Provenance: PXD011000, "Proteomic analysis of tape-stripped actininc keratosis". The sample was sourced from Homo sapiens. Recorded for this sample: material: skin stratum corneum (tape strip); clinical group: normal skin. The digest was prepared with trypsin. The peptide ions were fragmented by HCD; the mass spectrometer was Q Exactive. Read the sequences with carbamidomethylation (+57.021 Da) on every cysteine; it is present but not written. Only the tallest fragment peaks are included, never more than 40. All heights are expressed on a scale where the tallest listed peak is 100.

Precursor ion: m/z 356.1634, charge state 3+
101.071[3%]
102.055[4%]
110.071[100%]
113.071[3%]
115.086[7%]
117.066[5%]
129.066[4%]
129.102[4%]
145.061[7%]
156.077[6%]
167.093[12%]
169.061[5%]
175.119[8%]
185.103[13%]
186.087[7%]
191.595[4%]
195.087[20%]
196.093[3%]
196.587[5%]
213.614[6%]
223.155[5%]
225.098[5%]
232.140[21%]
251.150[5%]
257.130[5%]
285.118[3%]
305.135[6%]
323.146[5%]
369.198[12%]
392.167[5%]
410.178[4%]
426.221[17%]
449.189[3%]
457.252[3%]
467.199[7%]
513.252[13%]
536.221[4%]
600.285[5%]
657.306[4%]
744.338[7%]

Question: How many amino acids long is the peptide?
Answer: Number of residues: 11.

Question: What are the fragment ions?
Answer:
101.071  immonium Q
110.071  immonium H
117.066  internal SG-CO
145.061  internal SG
167.093  a2
175.119  y1
185.103  y3++
186.087  internal GQ
195.087  b2
196.093  b2 13C
196.587  b4-H2O++
213.614  y4++
225.098  b5-H2O++
232.140  y2
257.130  y5++
305.135  b3-H2O
323.146  b3
369.198  y3
392.167  b4-H2O
410.178  b4
426.221  y4
449.189  b5-H2O
467.199  b5
513.252  y5
536.221  b6-H2O
600.285  y6
657.306  y7
744.338  y8

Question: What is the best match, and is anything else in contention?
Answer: HGQSGSSGHGR [firm, 99%]

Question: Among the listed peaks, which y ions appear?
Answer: y1, y2, y3, y4, y5, y6, y7 and y8.